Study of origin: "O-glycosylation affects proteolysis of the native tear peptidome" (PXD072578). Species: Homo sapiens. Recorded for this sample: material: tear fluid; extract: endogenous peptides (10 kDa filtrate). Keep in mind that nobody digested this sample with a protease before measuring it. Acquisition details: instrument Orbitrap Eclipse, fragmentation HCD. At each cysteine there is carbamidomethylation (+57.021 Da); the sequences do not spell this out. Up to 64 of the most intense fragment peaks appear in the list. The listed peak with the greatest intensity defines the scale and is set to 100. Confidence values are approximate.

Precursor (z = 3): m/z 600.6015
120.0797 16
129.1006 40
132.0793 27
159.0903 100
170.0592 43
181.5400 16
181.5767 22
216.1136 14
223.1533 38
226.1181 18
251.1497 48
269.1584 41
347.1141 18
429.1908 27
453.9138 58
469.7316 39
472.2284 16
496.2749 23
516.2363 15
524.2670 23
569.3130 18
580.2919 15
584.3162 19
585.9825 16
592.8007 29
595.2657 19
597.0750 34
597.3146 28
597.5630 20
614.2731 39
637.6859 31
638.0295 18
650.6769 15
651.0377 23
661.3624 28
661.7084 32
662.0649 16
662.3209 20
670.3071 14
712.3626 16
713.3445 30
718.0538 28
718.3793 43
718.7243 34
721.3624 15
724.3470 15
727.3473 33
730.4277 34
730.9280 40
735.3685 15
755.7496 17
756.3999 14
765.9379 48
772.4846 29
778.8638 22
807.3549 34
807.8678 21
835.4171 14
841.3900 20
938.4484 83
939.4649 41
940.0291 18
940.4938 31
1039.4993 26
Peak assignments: 159.09 is immonium W, 226.12 is internal PGA, 251.15 is y2-H2O, 269.16 is y2, 347.11 is b2, 429.19 is y3, 469.73 is y9(2+), 614.27 is y5, 713.34 is y6, 727.35 is y14(2+), 807.35 is y15(2+), 841.39 is y8, 938.45 is y9, 1039.50 is y10
Candidate sequences:
* WCNDGKTPGAVNACHL (99%)
Molecular formula: C75H114N24O24S2
Error: -2.9 ppm
Intensity explained: 31%
Backbone bonds with an ion: 9 of 15
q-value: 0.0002
Source protein: Lysozyme C (LYZ, P61626)
Position in protein: 82-97
Organism: Homo sapiens
Residues the ladder does not order: N3-K6, G9-A10, N12-A13, H15-L16